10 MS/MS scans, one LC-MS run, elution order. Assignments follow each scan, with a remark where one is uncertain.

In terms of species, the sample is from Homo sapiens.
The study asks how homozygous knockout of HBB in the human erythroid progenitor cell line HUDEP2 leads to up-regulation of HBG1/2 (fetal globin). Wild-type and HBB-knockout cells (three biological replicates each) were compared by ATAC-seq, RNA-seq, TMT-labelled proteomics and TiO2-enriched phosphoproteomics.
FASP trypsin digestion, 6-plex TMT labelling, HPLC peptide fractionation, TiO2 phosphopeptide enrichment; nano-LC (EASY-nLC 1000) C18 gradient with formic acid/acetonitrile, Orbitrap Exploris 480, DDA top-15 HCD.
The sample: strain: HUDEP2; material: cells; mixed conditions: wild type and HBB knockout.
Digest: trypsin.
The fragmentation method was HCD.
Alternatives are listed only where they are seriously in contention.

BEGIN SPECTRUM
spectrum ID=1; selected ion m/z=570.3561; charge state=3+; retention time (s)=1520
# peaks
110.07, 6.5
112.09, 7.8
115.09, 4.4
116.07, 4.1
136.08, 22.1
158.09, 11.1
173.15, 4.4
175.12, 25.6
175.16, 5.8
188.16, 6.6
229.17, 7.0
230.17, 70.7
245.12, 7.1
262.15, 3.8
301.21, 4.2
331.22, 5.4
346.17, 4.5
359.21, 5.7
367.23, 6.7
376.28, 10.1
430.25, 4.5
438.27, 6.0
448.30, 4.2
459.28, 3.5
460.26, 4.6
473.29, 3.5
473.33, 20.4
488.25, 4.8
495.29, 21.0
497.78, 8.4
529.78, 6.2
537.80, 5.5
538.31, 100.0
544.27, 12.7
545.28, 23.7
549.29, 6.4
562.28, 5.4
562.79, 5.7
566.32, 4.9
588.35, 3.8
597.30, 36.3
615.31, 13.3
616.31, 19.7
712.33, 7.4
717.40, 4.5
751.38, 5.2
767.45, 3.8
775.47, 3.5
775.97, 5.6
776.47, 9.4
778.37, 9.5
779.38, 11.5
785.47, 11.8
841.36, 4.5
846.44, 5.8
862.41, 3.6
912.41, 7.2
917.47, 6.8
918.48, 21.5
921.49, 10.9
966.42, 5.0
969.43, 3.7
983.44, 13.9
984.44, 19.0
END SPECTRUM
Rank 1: [TMT6plex]-HAQK[TMT6plex]PSQPK[TMT6plex] isolated at M+1
Certainty: probable, 85%
Alternatives: none
Modified residues: a TMT 6/10/11-plex tag on the N-terminus, a TMT 6/10/11-plex tag on K4 and a TMT 6/10/11-plex tag on K9; Formula: C68[13C]12H133N18[15N]3O19; Monoisotopic mass: 1707.0400 Da; Bonds covered: 6 of 8; Protein: Probable RNA-binding protein 19 (RBM19, Q9Y4C8); Order not shown by the fragments: P5-Q7
Fragment annotation: 110.07 H immonium, 230.17 intact tag, 367.23 b1, 376.28 y1, 438.27 b2, 473.33 y2, 566.32 b3, 767.45 y5-H2O, 785.47 y5

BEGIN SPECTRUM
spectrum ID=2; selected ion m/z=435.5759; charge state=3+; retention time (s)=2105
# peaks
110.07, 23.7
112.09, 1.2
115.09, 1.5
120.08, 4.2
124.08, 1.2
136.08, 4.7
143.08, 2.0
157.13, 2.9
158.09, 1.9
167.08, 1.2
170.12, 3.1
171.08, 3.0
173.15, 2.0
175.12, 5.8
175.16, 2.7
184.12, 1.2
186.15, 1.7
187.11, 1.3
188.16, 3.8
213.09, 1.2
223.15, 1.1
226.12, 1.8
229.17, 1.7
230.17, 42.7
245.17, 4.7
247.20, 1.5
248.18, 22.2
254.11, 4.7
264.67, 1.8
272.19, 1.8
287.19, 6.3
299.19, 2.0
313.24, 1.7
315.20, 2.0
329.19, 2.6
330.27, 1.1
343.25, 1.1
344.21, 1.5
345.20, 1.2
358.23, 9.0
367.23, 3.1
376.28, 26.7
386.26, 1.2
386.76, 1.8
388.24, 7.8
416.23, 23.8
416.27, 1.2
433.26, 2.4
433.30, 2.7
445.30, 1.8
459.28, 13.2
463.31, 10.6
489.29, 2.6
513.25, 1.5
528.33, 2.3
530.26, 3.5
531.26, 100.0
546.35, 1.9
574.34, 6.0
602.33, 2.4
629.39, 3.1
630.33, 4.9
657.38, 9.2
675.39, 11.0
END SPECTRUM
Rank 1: [TMT6plex]-GEDVET[Dehydrated]SK[TMT6plex]
Certainty: likely, 80%
Alternatives: [TMT6plex]-GEDVETS[Dehydrated]K[TMT6plex] - unlikely, 5%
Same sequence; the site is what is uncertain.
Protein: Endothelial differentiation-related factor 1 (EDF1, O60869)
Fragment annotation for the leading candidate: 143.08 T[Dehydrated]S-CO internal, 171.08 T[Dehydrated]S internal, 213.09 ET[Dehydrated] internal, 223.15 y2-H2O++, 230.17 intact tag, 264.67 y3-H2O++, 287.19 b1, 329.19 y4-H2O++, 376.28 y1, 388.24 a2, 416.23 b2, 445.30 y2-H2O, 463.31 y2, 513.25 b3-H2O, 528.33 y3-H2O, 531.26 b3, 546.35 y3, 602.33 a4, 630.33 b4, 657.38 y4-H2O, 675.39 y4

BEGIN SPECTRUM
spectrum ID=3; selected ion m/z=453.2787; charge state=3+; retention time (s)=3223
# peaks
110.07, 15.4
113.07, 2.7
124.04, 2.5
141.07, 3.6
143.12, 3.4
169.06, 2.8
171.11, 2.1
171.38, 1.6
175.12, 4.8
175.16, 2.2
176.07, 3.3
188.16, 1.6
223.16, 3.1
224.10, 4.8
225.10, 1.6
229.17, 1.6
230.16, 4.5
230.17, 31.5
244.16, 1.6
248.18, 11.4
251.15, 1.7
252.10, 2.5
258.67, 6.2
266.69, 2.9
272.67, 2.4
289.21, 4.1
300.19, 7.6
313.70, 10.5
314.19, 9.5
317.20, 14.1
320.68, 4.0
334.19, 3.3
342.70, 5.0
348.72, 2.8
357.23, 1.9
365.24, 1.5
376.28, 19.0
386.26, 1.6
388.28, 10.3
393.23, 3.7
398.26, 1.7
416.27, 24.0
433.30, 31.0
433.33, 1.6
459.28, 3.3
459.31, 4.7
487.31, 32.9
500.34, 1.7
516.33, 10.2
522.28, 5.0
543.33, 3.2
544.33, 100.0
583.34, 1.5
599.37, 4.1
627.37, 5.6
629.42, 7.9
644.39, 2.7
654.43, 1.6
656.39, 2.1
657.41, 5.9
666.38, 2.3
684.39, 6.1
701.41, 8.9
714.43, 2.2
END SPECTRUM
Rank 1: [TMT6plex]-SVAGIGQT[Dehydrated]GK[TMT6plex]
Certainty: probable, 90%
Alternatives: none
Modified residues: a TMT 6/10/11-plex tag on the N-terminus, dehydration on T8 and a TMT 6/10/11-plex tag on K10; Formula: C54[13C]8H106N14[15N]2O17; Monoisotopic mass: 1356.8131 Da; Bonds covered: 9 of 9; Protein: Scavenger receptor class B member 1 (SCARB1, Q8WTV0); Order not shown by the fragments: none
Fragment annotation: 113.07 T[Dehydrated]G-CO internal, 141.07 T[Dehydrated]G internal, 143.12 VA-CO internal, 171.11 VA internal, 230.17 intact tag, 258.67 y3++, 289.21 a1, 313.70 y4-H2O++, 314.19 y4-NH3++, 317.20 b1, 342.70 y5-NH3++, 376.28 y1, 388.28 a2, 398.26 b2-H2O, 416.27 b2, 433.30 y2, 459.31 a3, 487.31 b3, 516.33 y3, 544.33 b4, 627.37 y4-NH3, 629.42 a5, 644.39 y4, 657.41 b5, 684.39 y5-NH3, 701.41 y5, 714.43 b6

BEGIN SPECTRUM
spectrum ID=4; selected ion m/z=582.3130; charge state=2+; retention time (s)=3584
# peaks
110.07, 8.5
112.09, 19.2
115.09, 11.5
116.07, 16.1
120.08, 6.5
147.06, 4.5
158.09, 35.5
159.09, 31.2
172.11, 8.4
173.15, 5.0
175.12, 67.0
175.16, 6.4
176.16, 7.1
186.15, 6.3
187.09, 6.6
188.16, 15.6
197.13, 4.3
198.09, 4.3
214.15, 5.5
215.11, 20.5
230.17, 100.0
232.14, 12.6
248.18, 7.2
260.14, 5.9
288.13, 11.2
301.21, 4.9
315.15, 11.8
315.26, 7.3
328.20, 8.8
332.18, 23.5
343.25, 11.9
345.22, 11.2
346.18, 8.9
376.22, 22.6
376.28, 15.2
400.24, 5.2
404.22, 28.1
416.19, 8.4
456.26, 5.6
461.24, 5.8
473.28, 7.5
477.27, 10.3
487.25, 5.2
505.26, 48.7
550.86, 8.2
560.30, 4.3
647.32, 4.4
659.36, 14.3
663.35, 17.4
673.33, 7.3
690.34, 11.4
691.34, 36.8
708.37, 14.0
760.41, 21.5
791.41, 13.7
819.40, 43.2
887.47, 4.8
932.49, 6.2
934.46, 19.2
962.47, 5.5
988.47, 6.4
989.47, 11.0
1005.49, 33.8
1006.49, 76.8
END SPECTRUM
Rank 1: [+229.1629]-C[+71.0371]TWQLGR
Certainty: probable, 90%
Alternatives: none
Protein: Cystathionine beta-synthase (CBS, P35520)
Fragment annotation: 112.09 R-NH3 immonium, 158.09 y1-NH3, 159.09 W immonium, 175.12 y1, 215.11 y2-NH3, 230.17 intact tag, 232.14 y2, 260.14 TW-CO internal, 288.13 TW internal, 315.15 WQ internal, 328.20 y3-NH3, 345.22 y3, 376.22 a1, 404.22 b1, 416.19 TWQ internal, 456.26 y4-NH3, 473.28 y4, 477.27 a2, 487.25 b2-H2O, 505.26 b2, 659.36 y5, 663.35 a3, 673.33 b3-H2O, 691.34 b3, 760.41 y6, 791.41 a4, 819.40 b4, 932.49 b5

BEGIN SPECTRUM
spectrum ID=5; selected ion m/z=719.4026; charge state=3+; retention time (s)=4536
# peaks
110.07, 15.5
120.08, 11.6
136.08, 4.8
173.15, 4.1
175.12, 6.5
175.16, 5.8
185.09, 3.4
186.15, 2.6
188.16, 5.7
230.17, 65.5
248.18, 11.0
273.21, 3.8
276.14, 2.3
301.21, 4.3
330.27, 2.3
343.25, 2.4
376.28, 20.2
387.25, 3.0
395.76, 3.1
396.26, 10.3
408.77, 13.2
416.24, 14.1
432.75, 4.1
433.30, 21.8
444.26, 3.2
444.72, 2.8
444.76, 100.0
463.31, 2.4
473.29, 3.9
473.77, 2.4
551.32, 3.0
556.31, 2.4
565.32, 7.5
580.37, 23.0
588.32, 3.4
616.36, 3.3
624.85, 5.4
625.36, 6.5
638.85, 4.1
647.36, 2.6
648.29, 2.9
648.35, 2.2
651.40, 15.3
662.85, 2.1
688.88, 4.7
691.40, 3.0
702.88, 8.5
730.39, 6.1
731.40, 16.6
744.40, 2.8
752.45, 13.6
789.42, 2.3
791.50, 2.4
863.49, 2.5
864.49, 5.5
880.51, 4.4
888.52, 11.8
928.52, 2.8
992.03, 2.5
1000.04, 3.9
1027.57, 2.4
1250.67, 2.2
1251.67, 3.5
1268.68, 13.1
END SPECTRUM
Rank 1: [TMT6plex]-ADK[TMT6plex]N[Deamidated]GPSFQTAFGK[TMT6plex]
Certainty: confident, 99%
Alternatives: none
Modified residues: a TMT 6/10/11-plex tag on the N-terminus, a TMT 6/10/11-plex tag on K3, deamidation on N4 and a TMT 6/10/11-plex tag on K14; Formula: C89[13C]12H157N20[15N]3O28; Monoisotopic mass: 2155.1882 Da; Bonds covered: 11 of 13; Protein: Intermembrane lipid transfer protein VPS13C (VPS13C, Q709C8); Order not shown by the fragments: G5-S7
Fragment annotation: 120.08 F immonium, 185.09 PS internal, 230.17 intact tag, 273.21 a1, 276.14 FQ internal, 301.21 b1, 376.28 y1, 387.25 b3++, 416.24 b2, 433.30 y2, 444.76 b4++, 473.29 DK[TMT6plex] internal, 556.31 b7-H2O++, 565.32 b7++, 580.37 y3, 588.32 DK[TMT6plex]N[Deamidated] internal, 638.85 b8++, 651.40 y4, 702.88 b9++, 744.40 b10-H2O++, 752.45 y5, 863.49 y6-NH3, 880.51 y6, 888.52 b4, 1027.57 y7, 1250.67 y10-H2O, 1251.67 y10-NH3, 1268.68 y10

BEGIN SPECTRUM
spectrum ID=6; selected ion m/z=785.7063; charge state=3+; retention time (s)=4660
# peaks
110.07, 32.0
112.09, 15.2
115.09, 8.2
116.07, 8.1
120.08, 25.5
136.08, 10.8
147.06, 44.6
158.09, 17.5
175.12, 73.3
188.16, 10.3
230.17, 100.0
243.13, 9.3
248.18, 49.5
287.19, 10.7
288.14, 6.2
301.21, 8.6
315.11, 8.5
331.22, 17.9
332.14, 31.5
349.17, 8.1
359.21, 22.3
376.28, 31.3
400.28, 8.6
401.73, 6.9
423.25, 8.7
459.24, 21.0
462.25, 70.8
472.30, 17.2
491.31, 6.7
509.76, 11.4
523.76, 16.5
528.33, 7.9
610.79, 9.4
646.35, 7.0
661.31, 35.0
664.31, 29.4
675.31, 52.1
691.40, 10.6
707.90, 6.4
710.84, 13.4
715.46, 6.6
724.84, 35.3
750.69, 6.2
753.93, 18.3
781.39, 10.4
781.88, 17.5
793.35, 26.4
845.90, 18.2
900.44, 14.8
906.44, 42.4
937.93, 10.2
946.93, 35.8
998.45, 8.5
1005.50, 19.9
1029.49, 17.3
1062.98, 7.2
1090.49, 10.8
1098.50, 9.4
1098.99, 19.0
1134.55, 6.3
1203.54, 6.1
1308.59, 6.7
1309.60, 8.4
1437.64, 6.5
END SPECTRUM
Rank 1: [+229.1629]-ELC[+71.0371]RDEC[+71.0371]EVLESDLC[+71.0371]R isolated at M+1
Certainty: probable, 90%
Alternatives: none
Protein: Tyrosine-protein kinase transmembrane receptor ROR2 (ROR2, Q01974)
Fragment annotation: 112.09 R-NH3 immonium, 158.09 y1-NH3, 175.12 y1, 230.17 intact tag, 243.13 LE internal, 288.14 LC[+71.0371] internal, 331.22 a1, 332.14 y2-NH3, 349.17 y2, 359.21 b1, 401.73 b4++, 459.24 b5++, 462.25 y3, 472.30 b2, 523.76 b6++, 610.79 b7++, 646.35 b3, 664.31 y5, 675.31 b8++, 724.84 b9++, 781.39 b10++, 781.88 b10++ isotope, 793.35 y6, 845.90 b11++, 900.44 b5-NH3, 906.44 y7, 937.93 b13-H2O++, 946.93 b13++, 998.45 y15++, 1005.50 y8, 1029.49 b6-NH3, 1090.49 b15++, 1134.55 y9, 1203.54 b7-NH3, 1308.59 y10, 1309.60 y10 isotope, 1437.64 y11

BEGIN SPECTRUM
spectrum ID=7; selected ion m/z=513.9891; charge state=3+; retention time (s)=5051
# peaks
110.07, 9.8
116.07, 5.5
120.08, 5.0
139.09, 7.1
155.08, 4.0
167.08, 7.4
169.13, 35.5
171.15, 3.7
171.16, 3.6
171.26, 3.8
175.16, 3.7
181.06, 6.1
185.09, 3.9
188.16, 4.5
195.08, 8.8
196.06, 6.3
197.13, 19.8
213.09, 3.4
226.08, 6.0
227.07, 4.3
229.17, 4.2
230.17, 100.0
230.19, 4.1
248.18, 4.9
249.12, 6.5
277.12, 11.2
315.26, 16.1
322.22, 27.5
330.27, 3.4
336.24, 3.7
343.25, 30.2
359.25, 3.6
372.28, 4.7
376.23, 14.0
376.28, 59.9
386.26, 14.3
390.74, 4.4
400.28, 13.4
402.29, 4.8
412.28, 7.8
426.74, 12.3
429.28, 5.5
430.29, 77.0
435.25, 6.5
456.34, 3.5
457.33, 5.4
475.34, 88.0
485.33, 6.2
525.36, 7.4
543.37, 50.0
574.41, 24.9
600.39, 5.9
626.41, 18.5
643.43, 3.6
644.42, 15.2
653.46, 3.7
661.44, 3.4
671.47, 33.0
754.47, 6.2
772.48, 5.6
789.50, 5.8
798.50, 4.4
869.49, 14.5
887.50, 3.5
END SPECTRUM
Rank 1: no peptide assigned

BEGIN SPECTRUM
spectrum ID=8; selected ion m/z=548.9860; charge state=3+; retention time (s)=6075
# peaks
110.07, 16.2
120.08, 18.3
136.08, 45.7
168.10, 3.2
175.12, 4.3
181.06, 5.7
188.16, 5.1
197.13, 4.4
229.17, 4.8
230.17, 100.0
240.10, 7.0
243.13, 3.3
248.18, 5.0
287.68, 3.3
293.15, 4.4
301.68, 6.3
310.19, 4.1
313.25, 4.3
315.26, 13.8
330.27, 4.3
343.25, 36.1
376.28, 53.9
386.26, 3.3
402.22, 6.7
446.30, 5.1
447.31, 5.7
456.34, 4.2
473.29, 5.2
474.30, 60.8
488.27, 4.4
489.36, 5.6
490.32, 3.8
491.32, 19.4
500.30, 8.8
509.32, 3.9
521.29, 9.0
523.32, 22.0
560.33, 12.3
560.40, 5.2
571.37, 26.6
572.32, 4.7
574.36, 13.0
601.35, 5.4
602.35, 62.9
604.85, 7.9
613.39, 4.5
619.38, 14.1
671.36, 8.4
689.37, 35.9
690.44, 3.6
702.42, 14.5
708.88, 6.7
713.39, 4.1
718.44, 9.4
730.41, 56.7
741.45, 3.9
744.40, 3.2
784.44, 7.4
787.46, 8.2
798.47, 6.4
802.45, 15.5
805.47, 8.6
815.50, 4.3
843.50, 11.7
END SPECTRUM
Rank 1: [TMT6plex]-LMQQLLESD[Dehydrated]K[TMT6plex]
Certainty: likely, 80%
Alternatives: [TMT6plex]-LMQQLLES[Dehydrated]DK[TMT6plex] - unlikely, 10%
Same sequence; the site is what is uncertain.
Protein: Stalled ribosome sensor GCN1 (GCN1, Q92616)
Fragment annotation for the leading candidate: 230.17 intact tag, 243.13 LE internal, 315.26 a1, 343.25 b1, 376.28 y1, 446.30 a2, 473.29 y2, 474.30 b2, 560.33 y3, 574.36 a3, 602.35 b3, 671.36 y4-H2O, 689.37 y4, 702.42 a4, 713.39 b4-NH3, 730.41 b4, 784.44 y5-H2O, 802.45 y5, 815.50 a5, 843.50 b5

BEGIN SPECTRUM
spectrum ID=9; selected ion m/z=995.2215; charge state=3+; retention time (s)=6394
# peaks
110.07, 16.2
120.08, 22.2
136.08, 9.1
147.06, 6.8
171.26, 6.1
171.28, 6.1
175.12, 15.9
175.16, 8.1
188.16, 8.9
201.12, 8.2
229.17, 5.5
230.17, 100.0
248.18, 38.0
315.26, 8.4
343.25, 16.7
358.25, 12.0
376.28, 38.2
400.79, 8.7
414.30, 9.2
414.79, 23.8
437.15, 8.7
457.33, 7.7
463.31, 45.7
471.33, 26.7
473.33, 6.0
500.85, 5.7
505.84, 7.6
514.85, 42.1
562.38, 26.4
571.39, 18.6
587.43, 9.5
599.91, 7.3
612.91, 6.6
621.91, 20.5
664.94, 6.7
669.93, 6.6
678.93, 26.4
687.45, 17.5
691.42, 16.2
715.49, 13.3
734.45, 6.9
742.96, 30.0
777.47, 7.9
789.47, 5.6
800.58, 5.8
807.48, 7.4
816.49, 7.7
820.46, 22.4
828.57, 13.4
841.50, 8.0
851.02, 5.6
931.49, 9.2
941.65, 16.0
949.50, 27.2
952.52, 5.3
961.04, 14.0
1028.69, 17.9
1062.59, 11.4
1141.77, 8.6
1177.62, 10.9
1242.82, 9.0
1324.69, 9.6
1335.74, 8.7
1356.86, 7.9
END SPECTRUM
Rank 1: [+229.1629]-K[+229.1629]QLLSLTNQC[+71.0371]FDIEEEVSK[+229.1629] isolated at M+1
Certainty: probable, 90%
Alternatives: none
Protein: Serine/threonine-protein kinase TBK1 (TBK1, Q9UHD2)
Fragment annotation: 120.08 F immonium, 201.12 LS internal, 230.17 intact tag, 358.25 b2++, 376.28 y1, 414.79 b3++, 437.15 C[+71.0371]FD internal, 463.31 y2, 471.33 b4++, 505.84 b5-H2O++, 514.85 b5++, 562.38 y3, 571.39 b6++, 587.43 b1, 612.91 b7-H2O++, 621.91 b7++, 669.93 b8-H2O++, 678.93 b8++, 691.42 y4, 715.49 b2, 734.45 b9-NH3++, 742.96 b9++, 800.58 a3, 820.46 y5, 828.57 b3, 931.49 y6-H2O, 941.65 b4, 949.50 y6, 952.52 b12-NH3++, 961.04 b12++, 1028.69 b5, 1062.59 y7, 1141.77 b6, 1177.62 y8, 1242.82 b7, 1324.69 y9, 1356.86 b8

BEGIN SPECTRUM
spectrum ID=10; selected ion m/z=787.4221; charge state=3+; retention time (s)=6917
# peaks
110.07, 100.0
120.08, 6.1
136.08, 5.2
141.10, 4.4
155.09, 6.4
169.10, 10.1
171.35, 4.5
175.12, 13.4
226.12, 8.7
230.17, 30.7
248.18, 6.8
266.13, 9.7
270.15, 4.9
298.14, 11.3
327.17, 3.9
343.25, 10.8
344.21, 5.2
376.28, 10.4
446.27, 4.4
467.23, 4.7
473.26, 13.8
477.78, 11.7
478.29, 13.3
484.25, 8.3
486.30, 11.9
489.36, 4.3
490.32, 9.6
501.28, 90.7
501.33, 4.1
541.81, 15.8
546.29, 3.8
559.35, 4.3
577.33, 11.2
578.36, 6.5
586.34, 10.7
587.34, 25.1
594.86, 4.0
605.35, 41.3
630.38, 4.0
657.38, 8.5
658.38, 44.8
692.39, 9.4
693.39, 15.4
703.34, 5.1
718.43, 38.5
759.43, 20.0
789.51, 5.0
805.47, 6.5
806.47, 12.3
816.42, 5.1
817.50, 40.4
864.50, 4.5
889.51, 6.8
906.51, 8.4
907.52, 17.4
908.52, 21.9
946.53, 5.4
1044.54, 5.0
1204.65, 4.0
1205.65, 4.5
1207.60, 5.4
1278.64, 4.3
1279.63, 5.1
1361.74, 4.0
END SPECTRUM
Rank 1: [TMT6plex]-LFN[Deamidated]LVHQAYEVLSDPQTR
Certainty: confident, 99%
Alternatives: none
Modified residues: a TMT 6/10/11-plex tag on the N-terminus and deamidation on N3; Formula: C104[13C]4H167N26[15N]O32; Monoisotopic mass: 2359.2375 Da; Bonds covered: 13 of 17; Protein: DnaJ homolog subfamily C member 11 (DNAJC11, Q9NVH1); Order not shown by the fragments: E10-V11, S13-D14, P15-T17
Fragment annotation: 110.07 H immonium, 120.08 F immonium, 136.08 Y immonium, 175.12 y1, 226.12 PQ internal, 230.17 intact tag, 266.13 HQ internal, 327.17 PQT internal, 343.25 b1, 477.78 b6++, 478.29 b6++ isotope, 484.25 y4-NH3, 490.32 b2, 501.28 y4, 541.81 b7++, 577.33 b8++, 587.34 b3-H2O, 605.35 b3, 703.34 y6, 718.43 b4, 789.51 a5, 816.42 y7, 817.50 b5, 1044.54 y9, 1207.60 y10, 1278.64 y11